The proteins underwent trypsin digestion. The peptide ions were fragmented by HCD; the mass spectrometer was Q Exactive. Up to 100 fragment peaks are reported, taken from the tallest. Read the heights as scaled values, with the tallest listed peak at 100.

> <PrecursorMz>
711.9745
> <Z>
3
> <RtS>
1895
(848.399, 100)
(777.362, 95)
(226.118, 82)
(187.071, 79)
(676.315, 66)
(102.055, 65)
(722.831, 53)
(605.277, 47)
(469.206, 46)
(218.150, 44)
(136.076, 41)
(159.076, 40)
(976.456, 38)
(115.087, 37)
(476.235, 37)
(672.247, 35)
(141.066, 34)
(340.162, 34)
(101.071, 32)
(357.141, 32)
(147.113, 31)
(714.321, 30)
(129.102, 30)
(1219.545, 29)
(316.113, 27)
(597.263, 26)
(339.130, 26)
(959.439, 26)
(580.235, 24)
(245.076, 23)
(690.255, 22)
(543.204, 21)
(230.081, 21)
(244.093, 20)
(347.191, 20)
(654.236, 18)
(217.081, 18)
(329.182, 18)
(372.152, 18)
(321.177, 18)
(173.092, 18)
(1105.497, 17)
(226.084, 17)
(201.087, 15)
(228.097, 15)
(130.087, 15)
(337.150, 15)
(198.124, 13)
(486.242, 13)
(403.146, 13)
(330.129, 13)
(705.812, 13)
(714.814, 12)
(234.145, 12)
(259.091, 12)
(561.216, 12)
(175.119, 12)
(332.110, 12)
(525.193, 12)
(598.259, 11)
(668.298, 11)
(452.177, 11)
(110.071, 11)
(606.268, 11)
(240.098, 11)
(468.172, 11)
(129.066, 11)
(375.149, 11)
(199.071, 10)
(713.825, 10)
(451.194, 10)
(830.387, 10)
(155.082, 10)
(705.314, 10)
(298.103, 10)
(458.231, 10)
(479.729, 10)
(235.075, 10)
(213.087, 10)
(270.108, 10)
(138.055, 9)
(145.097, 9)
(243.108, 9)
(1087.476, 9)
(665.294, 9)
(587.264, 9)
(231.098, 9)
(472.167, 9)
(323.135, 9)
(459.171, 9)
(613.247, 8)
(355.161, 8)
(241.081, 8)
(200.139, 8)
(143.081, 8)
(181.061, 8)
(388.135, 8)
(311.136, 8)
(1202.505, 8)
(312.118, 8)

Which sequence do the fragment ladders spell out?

For the precursor at m/z 711.9745 in charge state 3+, the neutral mass is 2132.902 Da.

y series read C-terminus first; origin at water plus a proton (19.018):
y1 147.113: +128.095 = K
y2 218.150: +71.037 = A
y3 347.191: +129.041 = E
y4 476.235: +129.044 = E
y5 605.277: +129.042 = E
y6 676.315: +71.038 = A
y7 777.362: +101.047 = T
y8 848.399: +71.037 = A
y9 976.456: +128.057 = Q
y10 1105.497: +129.041 = E
y11 1219.545: +114.048 = N
The last y ion falls 914.36 short of MH+, which corresponds to a stretch of undetermined residues

Starting from a proton (1.007), the b series reads from the N-terminus:
b? 187.071: +186.064 = a gap that may be W, or A + D, or E + G (this step gives no order)
b? 316.113: +129.042 = E
b? 403.146: +87.033 = S
b? 561.216: +158.070 = a gap that may be A + S, or G + T (this step gives no order)
b? 690.255: +129.039 = E

Across the two ladders, b 690.255 to the complement of y 1219.545: 225.12 = a gap that may be P + Q (this step gives no order)

Partial sequence: <186.064>ES<158.070>E<225.12>NEQATAEEEAK.

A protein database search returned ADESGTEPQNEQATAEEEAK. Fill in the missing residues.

186.064 = AD (calculated 186.064)
158.070 = GT (calculated 158.069)
225.12 = PQ (calculated 225.111)
Whole peptide: calculated 2132.898 Da, measured 2132.902.

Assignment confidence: 0.99
Marked peaks: Q immonium 101.071, E immonium 102.055, y1-H2O 129.102, y1-NH3 130.087, internal AT-CO 145.097, y1 147.113, internal AT-H2O 155.082, a2 159.076, internal AT 173.092, b2 187.071, internal PQ-CO 198.124, internal ES-H2O 199.071, y2-H2O 200.139, internal AE 201.087, internal TE-H2O 213.087, internal ES 217.081, y2 218.150, internal NE-H2O 226.084, internal PQ 226.118, internal TE 231.098, internal EE-H2O 241.081, internal QN 243.108, internal NE 244.093, internal DE 245.076, internal EE 259.091, b3-H2O 298.103, internal AEE-H2O 312.118, b3 316.113, y3-H2O 329.182, internal AEE 330.129, internal DES 332.110, internal EPQ-H2O 337.150, internal PQN 340.162, y3 347.191, internal EPQ 355.161, internal QNE 372.152, a4 375.149, internal EEE 388.135, b4 403.146, internal AEEE 459.171, internal EPQN 469.206, y4 476.235, y9-H2O^2 479.729, b6-H2O 543.204, b6 561.216, y5-H2O 587.264, internal PQNEQ 597.263, y5 605.277, y12-H2O^2 665.294, internal PQNEQA 668.298, b7-H2O 672.247, y6 676.315, b7 690.255, y13-H2O^2 713.825, y13-NH3^2 714.321, y13^2 722.831, y7 777.362, y8-H2O 830.387, y8 848.399, y9-NH3 959.439, y9 976.456, y10 1105.497, y11 1219.545